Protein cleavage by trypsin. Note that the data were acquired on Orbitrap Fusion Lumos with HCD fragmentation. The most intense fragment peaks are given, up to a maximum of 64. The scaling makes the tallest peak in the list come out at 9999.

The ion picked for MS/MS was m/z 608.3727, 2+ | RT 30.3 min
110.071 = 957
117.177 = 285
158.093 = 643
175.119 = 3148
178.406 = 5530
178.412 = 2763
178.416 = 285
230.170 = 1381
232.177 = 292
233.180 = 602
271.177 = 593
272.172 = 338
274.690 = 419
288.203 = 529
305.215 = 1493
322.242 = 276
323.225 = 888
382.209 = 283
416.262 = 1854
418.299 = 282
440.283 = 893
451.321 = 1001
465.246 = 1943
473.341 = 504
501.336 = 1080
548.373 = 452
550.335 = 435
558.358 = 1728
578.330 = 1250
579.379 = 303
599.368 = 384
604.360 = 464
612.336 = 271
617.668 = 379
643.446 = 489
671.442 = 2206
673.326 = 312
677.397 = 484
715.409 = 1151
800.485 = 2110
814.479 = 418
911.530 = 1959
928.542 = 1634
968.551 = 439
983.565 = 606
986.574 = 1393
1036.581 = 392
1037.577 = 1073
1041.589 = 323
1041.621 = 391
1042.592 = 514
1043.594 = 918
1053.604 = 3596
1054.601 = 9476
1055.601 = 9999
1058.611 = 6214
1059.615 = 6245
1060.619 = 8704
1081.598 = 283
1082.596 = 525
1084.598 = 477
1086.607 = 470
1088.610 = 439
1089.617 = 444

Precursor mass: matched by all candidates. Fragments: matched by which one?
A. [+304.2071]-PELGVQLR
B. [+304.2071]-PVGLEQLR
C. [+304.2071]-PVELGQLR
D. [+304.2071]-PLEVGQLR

Candidate B, [+304.2071]-PVGLEQLR. Matched b and y ions: 7 for A, 11 for B, 9 for C and 7 for D.

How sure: high, 99%
Peak assignments: y1-NH3 158.093; y1 175.119; y2-NH3 271.177; y2 288.203; cleaved tag 305.215; y3 416.262; a2 473.341; b2 501.336; b3 558.358; precursor-H2O^2 599.368; a4 643.446; b4 671.442; y6 715.409; b5 800.485; y7 814.479; b6 928.542; b7 1041.621